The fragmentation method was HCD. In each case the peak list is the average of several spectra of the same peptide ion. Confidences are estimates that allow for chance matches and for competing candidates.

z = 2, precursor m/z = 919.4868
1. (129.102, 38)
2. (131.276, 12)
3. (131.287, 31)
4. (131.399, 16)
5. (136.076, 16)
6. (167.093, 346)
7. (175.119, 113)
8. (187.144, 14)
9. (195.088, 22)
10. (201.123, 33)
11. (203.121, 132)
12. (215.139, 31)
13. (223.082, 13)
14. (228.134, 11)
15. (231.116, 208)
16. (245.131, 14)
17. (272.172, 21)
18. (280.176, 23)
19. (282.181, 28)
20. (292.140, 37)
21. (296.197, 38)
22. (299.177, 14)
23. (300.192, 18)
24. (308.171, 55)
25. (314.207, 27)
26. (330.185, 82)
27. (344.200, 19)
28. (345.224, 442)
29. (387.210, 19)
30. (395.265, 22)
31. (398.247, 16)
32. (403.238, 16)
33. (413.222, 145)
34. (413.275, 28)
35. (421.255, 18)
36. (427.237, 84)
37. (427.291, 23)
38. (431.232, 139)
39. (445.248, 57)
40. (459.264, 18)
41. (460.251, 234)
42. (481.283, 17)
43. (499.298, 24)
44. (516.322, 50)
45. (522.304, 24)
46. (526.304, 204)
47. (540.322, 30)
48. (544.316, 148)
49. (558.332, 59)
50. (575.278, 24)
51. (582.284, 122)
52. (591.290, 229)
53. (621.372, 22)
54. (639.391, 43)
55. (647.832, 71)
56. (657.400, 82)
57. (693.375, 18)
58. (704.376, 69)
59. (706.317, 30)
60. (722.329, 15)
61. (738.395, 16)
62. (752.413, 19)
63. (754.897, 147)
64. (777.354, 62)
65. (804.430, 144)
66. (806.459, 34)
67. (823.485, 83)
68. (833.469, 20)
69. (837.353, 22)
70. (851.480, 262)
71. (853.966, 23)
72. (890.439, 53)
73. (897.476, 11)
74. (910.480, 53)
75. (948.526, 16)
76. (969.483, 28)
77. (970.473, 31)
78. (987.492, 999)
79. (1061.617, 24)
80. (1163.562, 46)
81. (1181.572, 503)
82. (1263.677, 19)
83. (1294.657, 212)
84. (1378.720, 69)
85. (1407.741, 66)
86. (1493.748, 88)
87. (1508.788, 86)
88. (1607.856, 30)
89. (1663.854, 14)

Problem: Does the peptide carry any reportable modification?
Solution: Yes. What should be reported: carbamidomethylation on H7.

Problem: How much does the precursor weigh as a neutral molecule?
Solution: (m/z − 1.00728) × 2 = 1836.959 Da.

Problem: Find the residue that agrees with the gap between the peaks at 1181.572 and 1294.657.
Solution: It works out to 113.085, which fits leucine or isoleucine (L/I) (residue mass 113.084).

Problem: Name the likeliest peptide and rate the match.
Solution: MVVTLIH[+57.0215]PIAMDDGLR [0.99]

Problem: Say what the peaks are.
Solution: [(175.12, "y1+"), (187.14, "int(TL-CO)"), (201.12, "int(VT)"), (203.12, "a2+"), (215.14, "int(TL)"), (231.12, "b2+"), (280.18, "int(IH[+57.0215]-CO)"), (282.18, "int(PIA)"), (292.14, "int(H[+57.0215]P)"), (296.20, "int(VTL-H2O)"), (300.19, "int(VVT)"), (308.17, "int(IH[+57.0215])"), (314.21, "int(VTL)"), (330.19, "b3+"), (345.22, "y3+"), (403.24, "a4+"), (413.22, "b4-H2O+"), (413.28, "int(VVTL)"), (421.26, "int(LIH[+57.0215])"), (427.29, "int(VTLI)"), (431.23, "b4+"), (460.25, "y4+"), (516.32, "a5+"), (522.30, "b9-H2O++"), (526.30, "b5-H2O+"), (544.32, "b5+"), (575.28, "y5+"), (582.28, "y10-H2O++"), (591.29, "y10++"), (639.39, "b6-H2O+"), (647.83, "y11++"), (657.40, "b6+"), (704.38, "y12++"), (706.32, "y6+"), (754.90, "y13++"), (777.35, "y7+"), (804.43, "y14++"), (823.49, "a7+"), (833.47, "b7-H2O+"), (851.48, "b7+"), (853.97, "y15++"), (890.44, "y8+"), (910.48, "precursor-H2O++"), (948.53, "b8+"), (969.48, "y9-H2O+"), (970.47, "y9-NH3+"), (987.49, "y9+"), (1061.62, "b9+"), (1163.56, "y10-H2O+"), (1181.57, "y10+"), (1294.66, "y11+"), (1378.72, "b12+"), (1407.74, "y12+"), (1493.75, "b13+"), (1508.79, "y13+"), (1607.86, "y14+"), (1663.85, "b15+")]